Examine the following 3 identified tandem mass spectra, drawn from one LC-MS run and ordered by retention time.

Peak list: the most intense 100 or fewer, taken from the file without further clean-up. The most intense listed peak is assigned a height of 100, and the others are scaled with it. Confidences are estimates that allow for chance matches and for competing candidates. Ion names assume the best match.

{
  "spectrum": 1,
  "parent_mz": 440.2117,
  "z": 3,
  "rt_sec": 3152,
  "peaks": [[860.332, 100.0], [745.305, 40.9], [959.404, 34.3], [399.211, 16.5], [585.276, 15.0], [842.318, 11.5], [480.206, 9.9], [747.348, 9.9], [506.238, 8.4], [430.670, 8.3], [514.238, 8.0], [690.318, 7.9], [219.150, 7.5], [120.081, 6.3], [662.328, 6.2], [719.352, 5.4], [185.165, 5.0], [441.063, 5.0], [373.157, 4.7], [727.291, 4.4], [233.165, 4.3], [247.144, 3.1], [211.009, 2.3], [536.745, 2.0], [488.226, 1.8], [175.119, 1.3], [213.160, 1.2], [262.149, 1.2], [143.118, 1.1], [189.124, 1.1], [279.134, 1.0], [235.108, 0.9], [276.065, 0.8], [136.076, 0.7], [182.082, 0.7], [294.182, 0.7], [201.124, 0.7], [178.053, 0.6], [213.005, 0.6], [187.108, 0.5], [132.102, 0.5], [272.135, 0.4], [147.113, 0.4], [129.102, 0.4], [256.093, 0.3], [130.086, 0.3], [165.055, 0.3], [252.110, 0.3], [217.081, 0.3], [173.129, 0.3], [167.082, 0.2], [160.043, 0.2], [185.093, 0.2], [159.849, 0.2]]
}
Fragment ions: 175.119 -> y1 | 262.149 -> y2 | 399.211 -> y3 | 514.238 -> y4 | 585.276 -> y5 | 745.305 -> y6 | 373.157 -> y6²⁺ | 860.332 -> y7 | 430.670 -> y7²⁺ | 959.404 -> y8 | 480.206 -> y8²⁺ | 536.745 -> y9²⁺ | 247.144 -> b2 | 727.291 -> y6-H2O | 842.318 -> y7-H2O | 219.150 -> a2 | 185.165 -> int LV-CO | 213.160 -> int LV | 276.065 -> int DC(+57.02) | 120.081 -> imm. F
Candidates, best first:
1. VFLVDC(+57.02)ADHSR - 99%
Source protein: Small COPII coat GTPase SAR1A (SAR1A, Q9NR31)
Location: 97-107

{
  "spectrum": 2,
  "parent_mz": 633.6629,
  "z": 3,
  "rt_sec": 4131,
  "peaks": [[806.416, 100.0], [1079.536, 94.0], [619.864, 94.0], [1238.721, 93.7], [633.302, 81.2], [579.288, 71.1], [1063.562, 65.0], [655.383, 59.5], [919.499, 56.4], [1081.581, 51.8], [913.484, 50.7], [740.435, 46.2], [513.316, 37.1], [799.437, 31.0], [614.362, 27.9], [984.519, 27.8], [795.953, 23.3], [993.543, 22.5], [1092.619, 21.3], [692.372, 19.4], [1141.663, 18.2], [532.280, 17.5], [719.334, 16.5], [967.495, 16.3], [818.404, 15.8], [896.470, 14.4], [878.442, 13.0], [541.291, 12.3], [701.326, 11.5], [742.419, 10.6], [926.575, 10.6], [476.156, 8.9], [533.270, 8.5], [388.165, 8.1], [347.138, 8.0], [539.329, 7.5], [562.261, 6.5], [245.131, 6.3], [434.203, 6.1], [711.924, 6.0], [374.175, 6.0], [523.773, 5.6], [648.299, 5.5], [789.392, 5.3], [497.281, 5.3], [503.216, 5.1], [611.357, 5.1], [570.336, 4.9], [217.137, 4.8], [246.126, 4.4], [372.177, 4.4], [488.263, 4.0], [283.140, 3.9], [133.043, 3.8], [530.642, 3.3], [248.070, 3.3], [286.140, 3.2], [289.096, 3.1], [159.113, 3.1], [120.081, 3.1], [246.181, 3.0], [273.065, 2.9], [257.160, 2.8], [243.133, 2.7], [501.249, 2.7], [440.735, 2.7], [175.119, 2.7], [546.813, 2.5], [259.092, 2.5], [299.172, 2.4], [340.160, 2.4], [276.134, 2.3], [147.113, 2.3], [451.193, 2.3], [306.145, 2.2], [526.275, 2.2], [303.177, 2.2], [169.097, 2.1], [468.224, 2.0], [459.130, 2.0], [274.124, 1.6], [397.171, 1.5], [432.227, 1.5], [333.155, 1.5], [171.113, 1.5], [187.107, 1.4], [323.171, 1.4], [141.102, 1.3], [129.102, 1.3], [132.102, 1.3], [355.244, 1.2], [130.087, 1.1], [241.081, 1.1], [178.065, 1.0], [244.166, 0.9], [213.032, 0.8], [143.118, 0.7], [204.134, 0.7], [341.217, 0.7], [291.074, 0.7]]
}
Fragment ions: 175.119 -> y1 | 303.177 -> y2 | 513.316 -> y4 | 257.160 -> y4²⁺ | 614.362 -> y5 | 742.419 -> y6 | 799.437 -> y7 | 913.484 -> y8 | 984.519 -> y9 | 1081.581 -> y10 | 541.291 -> y10²⁺ | 306.145 -> b3 | 434.203 -> b4 | 533.270 -> b5 | 648.299 -> b6 | 719.334 -> b7 | 818.404 -> b8 | 299.172 -> y5-NH3²⁺ | 967.495 -> y9-NH3 | 1063.562 -> y10-H2O | 532.280 -> y10-H2O²⁺ | 701.326 -> b7-H2O | 283.140 -> int PAN | 286.140 -> int VDA | 333.155 -> int GFQ | 340.160 -> int PANG | 432.227 -> int GFQV | 120.081 -> imm. F
Candidates, best first:
1. TGFQVDAVPANGQTPIQR - 99%
Source protein: Fibronectin (FN1, P02751)
Location: 1933-1950

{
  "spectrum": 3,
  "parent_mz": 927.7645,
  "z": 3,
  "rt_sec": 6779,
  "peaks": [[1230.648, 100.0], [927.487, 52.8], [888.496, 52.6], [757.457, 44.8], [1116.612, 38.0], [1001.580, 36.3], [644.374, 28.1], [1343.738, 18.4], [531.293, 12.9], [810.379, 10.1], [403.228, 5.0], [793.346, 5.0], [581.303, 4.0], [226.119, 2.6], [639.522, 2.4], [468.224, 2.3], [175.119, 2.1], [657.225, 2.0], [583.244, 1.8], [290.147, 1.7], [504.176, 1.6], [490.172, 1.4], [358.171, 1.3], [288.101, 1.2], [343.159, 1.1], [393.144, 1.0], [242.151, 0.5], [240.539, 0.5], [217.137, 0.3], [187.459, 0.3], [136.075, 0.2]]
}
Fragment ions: 175.119 -> y1 | 290.147 -> y2 | 403.228 -> y3 | 531.293 -> y4 | 644.374 -> y5 | 757.457 -> y6 | 888.496 -> y7 | 1001.580 -> y8 | 1116.612 -> y9 | 1230.648 -> y10 | 1343.738 -> y11 | 393.144 -> b4 | 288.101 -> b3-H2O | 504.176 -> b5-H2O | 226.119 -> int PQ | 242.151 -> int LQ | 343.159 -> int LND | 468.224 -> int PQQN | 581.303 -> int PQQNL | 136.075 -> imm. Y
Candidates, best first:
1. SSMSENGYDPQQNLNDLMLLQLDR - 99%
Source protein: Azurocidin (AZU1, P20160)
Location: 100-123

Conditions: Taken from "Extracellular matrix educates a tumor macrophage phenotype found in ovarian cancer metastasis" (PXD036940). Species: Homo sapiens. Conditions of this sample: clinical group: ovarian cancer metastasis; extract: ECM enrichment, urea solubilization, trypsin digest. Digested with trypsin. The instrument was Q Exactive.